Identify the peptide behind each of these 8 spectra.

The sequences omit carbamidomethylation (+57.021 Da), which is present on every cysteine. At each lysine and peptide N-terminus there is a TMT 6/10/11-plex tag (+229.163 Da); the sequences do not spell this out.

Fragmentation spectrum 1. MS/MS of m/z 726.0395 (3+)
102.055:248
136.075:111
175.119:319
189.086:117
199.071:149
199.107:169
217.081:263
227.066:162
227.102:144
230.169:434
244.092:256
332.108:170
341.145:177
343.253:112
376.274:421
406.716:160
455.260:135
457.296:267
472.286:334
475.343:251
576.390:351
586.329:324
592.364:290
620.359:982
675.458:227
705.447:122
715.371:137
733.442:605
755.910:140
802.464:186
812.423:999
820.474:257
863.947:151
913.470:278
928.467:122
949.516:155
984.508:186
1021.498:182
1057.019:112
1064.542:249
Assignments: 175.119 (y1 +R), 472.286 (y4 +PTV), 586.329 (y5 +N), 715.371 (y6 +E), 812.423 (y7 +P), 406.716 (y7^2+), 913.470 (y8 +T), 984.508 (y9 +A), 343.253 (b1 +L), 457.296 (b3 +GG), 620.359 (b4 +Y), 733.442 (b5 +L), 820.474 (b6 +S), 949.516 (b7 +E), 1064.542 (b8 +D), 455.260 (y4-NH3), 802.464 (b6-H2O), 592.364 (a4), 705.447 (a5), 189.086 (int SE-CO), 199.071 (int SE-H2O), 199.107 (int TP), 217.081 (int SE), 227.102 (int PE), 244.092 (int DQ), 332.108 (int SED), 341.145 (int PEN), 102.055 (immonium E), 136.075 (immonium Y), 230.169 (cleaved tag)
Top candidate: LGGYLSEDQATPENPTVR (prob. 0.99)
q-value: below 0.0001
Observed mass: 2175.097 Da

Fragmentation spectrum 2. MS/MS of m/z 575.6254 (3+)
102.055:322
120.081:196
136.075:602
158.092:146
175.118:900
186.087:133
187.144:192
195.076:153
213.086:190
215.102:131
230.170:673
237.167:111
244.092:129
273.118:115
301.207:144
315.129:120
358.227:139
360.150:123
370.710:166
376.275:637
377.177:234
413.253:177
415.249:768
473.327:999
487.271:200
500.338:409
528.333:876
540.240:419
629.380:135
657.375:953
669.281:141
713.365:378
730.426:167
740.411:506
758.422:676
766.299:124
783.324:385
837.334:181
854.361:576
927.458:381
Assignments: 175.118 (y1 +R), 377.177 (y3 +SD), 540.240 (y4 +Y), 669.281 (y5 +E), 783.324 (y6 +N), 854.361 (y7 +A), 301.207 (b1 +A), 358.227 (b2 +G), 415.249 (b3 +G), 528.333 (b4 +I), 657.375 (b5 +E), 758.422 (b6 +T), 158.092 (y1-NH3), 273.118 (y2-NH3), 360.150 (y3-NH3), 766.299 (y6-NH3), 837.334 (y7-NH3), 740.411 (b6-H2O), 500.338 (a4), 629.380 (a5), 730.426 (a6), 186.087 (int AN), 244.092 (int NE), 315.129 (int ANE), 102.055 (immonium E), 136.075 (immonium Y), 230.170 (cleaved tag)
Top candidate: AGGIETIANEYSDR (prob. 0.99)
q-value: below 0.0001
Observed mass: 1723.854 Da

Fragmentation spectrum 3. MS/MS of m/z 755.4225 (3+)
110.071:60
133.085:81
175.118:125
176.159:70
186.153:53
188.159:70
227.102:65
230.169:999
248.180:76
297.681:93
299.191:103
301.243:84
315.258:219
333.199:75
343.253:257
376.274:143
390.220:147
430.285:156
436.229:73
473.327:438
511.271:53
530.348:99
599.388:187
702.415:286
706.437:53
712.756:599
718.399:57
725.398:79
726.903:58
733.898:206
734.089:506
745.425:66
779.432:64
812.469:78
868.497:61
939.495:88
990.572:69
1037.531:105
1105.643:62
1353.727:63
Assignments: 376.274 (y1 +K), 473.327 (y2 +P), 530.348 (y3 +G), 343.253 (b1 +I), 430.285 (b2 +S), 725.398 (b5-CH4SO), 939.495 (b7-CH4SO), 315.258 (a1), 734.089 (p-CH4SO^3+), 230.169 (cleaved tag)
Top candidate: ISM(ox)PDVDLNM(ox)KGPK (prob. 0.90)
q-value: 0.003
Observed mass: 2263.246 Da

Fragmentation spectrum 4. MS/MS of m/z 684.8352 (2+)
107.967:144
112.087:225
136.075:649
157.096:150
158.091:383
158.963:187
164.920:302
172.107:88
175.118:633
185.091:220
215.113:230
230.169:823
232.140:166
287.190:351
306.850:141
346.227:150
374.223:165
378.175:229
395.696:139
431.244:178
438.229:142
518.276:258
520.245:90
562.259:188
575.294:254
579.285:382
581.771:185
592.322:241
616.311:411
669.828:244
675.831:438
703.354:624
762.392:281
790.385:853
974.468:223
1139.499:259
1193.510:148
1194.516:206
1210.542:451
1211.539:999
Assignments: 175.118 (y1 +R), 232.140 (y2 +G), 579.285 (y5 +PSY), 287.190 (b1 +G), 374.223 (b2 +S), 431.244 (b3 +G), 518.276 (b4 +S), 575.294 (b5 +G), 703.354 (b6 +Q), 790.385 (b7 +S), 974.468 (b9 +PS), 158.091 (y1-NH3), 215.113 (y2-NH3), 378.175 (y3-NH3), 562.259 (y5-NH3), 346.227 (a2), 762.392 (a7), 675.831 (p-H2O^2+), 157.096 (int SP-CO), 185.091 (int SP), 112.087 (immonium R-NH3), 136.075 (immonium Y), 230.169 (cleaved tag)
Top candidate: GSGSGQSPSYGR (prob. 0.99)
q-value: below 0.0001
Observed mass: 1367.656 Da

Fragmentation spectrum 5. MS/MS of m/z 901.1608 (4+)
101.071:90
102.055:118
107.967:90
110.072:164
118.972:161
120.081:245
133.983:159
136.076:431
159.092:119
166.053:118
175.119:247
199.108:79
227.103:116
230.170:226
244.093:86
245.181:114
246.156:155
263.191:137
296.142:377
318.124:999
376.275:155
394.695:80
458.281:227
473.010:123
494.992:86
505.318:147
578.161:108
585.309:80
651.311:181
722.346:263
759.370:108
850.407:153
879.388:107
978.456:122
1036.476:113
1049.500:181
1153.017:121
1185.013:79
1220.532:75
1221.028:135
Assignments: 175.119 (y1 +R), 246.156 (y2 +A), 651.311 (y5 +FEE), 722.346 (y6 +A), 850.407 (y7 +Q), 978.456 (y8 +Q), 1049.500 (y9 +A), 458.281 (b2 +LD), 879.388 (b6), 1185.013 (b18^2+), 1220.532 (b19^2+ +A), 101.071 (immonium Q), 102.055 (immonium E), 120.081 (immonium F), 230.170 (cleaved tag), 1221.028 (b19^2+ iso1)
Top candidate: LDGM(ox)GCLEFDEERAQQEDALAQQAFEEAR (prob. 0.90)
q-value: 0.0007
Observed mass: 3600.614 Da

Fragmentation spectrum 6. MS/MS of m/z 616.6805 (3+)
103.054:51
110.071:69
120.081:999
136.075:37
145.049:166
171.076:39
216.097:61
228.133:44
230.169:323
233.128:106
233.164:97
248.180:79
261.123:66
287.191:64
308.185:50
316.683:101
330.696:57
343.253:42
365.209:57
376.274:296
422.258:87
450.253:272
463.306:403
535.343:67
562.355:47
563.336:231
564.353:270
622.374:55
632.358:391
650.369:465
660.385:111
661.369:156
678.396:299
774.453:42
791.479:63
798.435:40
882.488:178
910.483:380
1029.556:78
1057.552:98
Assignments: 376.274 (y1 +K), 463.306 (y2 +S), 564.353 (y3 +T), 678.396 (y4 +N), 791.479 (y5 +I), 287.191 (b1 +G), 450.253 (b2 +Y), 563.336 (b3 +I), 650.369 (b4 +S), 910.483 (b6 +PY), 1057.552 (b7 +F), 660.385 (y4-H2O), 661.369 (y4-NH3), 330.696 (y4-H2O^2+), 774.453 (y5-NH3), 632.358 (b4-H2O), 422.258 (a2), 535.343 (a3), 622.374 (a4), 882.488 (a6), 1029.556 (a7), 216.097 (int NT), 228.133 (int IN), 233.128 (int PY-CO), 261.123 (int PY), 120.081 (immonium F), 136.075 (immonium Y), 230.169 (cleaved tag)
Top candidate: GYISPYFINTSK (prob. 0.99)
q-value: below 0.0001
Observed mass: 1847.020 Da

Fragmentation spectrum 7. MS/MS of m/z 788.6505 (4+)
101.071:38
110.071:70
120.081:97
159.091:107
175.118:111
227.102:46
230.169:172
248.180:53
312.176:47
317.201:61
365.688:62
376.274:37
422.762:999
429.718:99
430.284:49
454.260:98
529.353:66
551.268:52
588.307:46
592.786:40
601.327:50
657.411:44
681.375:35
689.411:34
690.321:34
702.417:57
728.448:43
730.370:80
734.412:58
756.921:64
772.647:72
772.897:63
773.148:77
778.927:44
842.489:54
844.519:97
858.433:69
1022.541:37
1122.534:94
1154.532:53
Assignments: 175.118 (y1 +R), 844.519 (y5), 422.762 (y5^2+), 681.375 (y9^2+), 317.201 (b1 +S), 454.260 (b2 +H), 601.327 (b3 +F), 730.370 (b4 +E), 365.688 (b4^2+), 858.433 (b5 +Q), 429.718 (b5^2+), 551.268 (b7^2+ +WG), 1154.532 (b17^2+), 592.786 (b8-H2O^2+), 772.647 (p-CH4SO^4+), 101.071 (immonium Q), 110.071 (immonium H), 120.081 (immonium F), 159.091 (immonium W), 230.169 (cleaved tag), 772.897 (p-CH4SO^4+ iso1), 773.148 (p-CH4SO^4+ iso2)
Top candidate: SHFEQWGTLTDCVVM(ox)RDPNTKR (prob. 0.90)
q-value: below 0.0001
Observed mass: 3150.573 Da

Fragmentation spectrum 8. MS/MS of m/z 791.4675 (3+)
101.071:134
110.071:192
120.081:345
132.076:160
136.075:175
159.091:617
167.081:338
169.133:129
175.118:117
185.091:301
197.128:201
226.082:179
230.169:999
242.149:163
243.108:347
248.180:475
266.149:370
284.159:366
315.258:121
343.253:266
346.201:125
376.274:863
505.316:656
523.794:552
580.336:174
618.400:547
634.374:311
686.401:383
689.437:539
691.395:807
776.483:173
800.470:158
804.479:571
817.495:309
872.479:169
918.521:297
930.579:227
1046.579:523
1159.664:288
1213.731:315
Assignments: 376.274 (y1 +K), 505.316 (y2 +E), 618.400 (y3 +L), 689.437 (y4 +A), 817.495 (y5 +Q), 930.579 (y6 +I), 1213.731 (y9 +PSV), 343.253 (b1 +L), 634.374 (b3 +YQ), 691.395 (b4 +G), 804.479 (b5 +I), 918.521 (b6 +N), 1046.579 (b7 +Q), 1159.664 (b8 +L), 800.470 (y5-NH3), 315.258 (a1), 776.483 (a5), 167.081 (int PS-H2O), 185.091 (int PS), 242.149 (int QL), 243.108 (int NQ), 266.149 (int PSV-H2O), 284.159 (int PSV), 101.071 (immonium Q), 136.075 (immonium Y), 230.169 (cleaved tag)
Top candidate: LYQGINQLPSVIQALEK (prob. 0.99)
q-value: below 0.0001
Observed mass: 2371.381 Da

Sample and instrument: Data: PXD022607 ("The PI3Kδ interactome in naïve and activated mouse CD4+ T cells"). Taxon: Mus musculus. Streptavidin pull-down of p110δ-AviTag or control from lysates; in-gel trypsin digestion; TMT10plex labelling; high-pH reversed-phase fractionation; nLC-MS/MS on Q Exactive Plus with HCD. Recorded for this sample: material: CD4+ T cell blasts; extract: streptavidin affinity purification; mixed: p110δ-AviTag vs control pull-down, unstimulated vs TCR-stimulated. Enzyme: trypsin. Fragment spectra were generated by HCD and measured on Q Exactive Plus.